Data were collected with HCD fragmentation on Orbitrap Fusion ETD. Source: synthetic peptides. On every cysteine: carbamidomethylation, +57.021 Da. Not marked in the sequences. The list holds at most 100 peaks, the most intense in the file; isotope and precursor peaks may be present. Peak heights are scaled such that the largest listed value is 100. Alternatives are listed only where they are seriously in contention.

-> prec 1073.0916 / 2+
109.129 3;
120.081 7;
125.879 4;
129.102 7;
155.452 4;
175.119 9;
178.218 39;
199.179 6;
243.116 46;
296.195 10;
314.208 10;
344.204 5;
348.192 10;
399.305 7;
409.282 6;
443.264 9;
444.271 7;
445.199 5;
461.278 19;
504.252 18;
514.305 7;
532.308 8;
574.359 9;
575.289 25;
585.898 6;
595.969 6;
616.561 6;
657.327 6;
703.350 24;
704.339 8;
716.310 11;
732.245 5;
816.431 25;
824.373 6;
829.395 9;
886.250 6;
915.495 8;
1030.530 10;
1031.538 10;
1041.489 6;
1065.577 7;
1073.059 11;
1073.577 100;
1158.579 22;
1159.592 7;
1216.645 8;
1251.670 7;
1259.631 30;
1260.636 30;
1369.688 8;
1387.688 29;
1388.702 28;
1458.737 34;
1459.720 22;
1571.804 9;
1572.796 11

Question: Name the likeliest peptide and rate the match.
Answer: LLSLFLAQTQDVLQASNQR
Probability: 99%

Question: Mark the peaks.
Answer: 1458.737: y13; 1260.636: y11 isotope; 1259.631: y11; 1387.688: y12; 1388.702: y12 isotope; 816.431: y7; 575.289: y5; 703.350: y6; 1459.720: y13 isotope; 1158.579: y10; 461.278: int. LSLF; 504.252: y4; 1572.796: y14 isotope; 1030.530: y9; 296.195: b3-H2O; 314.208: b3; 1031.538: y9 isotope; 348.192: int. SLF; 1571.804: y14; 175.119: y1; 574.359: b5; 915.495: y8; 1369.688: y12-H2O; 120.081: F immonium; 1159.592: y10 isotope; 409.282: b4-H2O; 199.179: a2

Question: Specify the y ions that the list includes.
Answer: y1, y4, y5, y6, y7, y8, y9, y10, y11, y12, y13 and y14.